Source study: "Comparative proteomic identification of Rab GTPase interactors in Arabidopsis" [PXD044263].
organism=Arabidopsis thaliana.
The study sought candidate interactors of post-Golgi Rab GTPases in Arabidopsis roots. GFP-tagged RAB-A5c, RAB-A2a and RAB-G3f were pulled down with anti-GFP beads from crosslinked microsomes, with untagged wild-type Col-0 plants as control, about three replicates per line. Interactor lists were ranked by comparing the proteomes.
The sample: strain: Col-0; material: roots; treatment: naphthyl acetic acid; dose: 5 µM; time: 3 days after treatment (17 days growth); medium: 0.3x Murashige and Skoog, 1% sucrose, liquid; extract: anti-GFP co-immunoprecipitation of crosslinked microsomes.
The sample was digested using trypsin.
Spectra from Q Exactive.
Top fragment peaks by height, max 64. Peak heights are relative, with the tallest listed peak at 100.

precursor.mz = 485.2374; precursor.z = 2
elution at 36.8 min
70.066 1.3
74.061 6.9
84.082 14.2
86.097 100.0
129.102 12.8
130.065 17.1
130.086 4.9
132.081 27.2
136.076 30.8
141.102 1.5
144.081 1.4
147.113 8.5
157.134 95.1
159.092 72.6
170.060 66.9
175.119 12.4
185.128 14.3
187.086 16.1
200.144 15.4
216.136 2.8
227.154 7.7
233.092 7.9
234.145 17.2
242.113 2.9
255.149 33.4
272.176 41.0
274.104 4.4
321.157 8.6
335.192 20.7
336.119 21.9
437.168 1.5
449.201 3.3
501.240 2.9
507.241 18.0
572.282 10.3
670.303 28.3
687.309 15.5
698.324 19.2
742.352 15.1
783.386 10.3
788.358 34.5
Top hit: WIYD[Carbamidomethyl]TSK
Estimated confidence: 0.90
Modifications: carbamidomethylation on D4; Precursor mass error: -0.1 ppm; Share of listed intensity explained: 50%; Cleavages seen: 6 of 6; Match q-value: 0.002; Precursor neutral mass: 968.460 Da
Annotation: y1 (147.113); y2 (234.145); y3 (335.192); y4 (507.241); y5 (670.303); y6 (783.386); y1-H2O (129.102); y1-NH3 (130.086); y2-H2O (216.136); a2 (272.176); internal-D[Carbamidomethyl]T (274.104); internal-YD[Carbamidomethyl] (336.119); internal-YD[Carbamidomethyl]T (437.168); internal-IYD[Carbamidomethyl] (449.201); imm. T (74.061); imm. K-NH3 (84.082); imm. L/I (86.097); imm. Y (136.076); imm. W (159.092)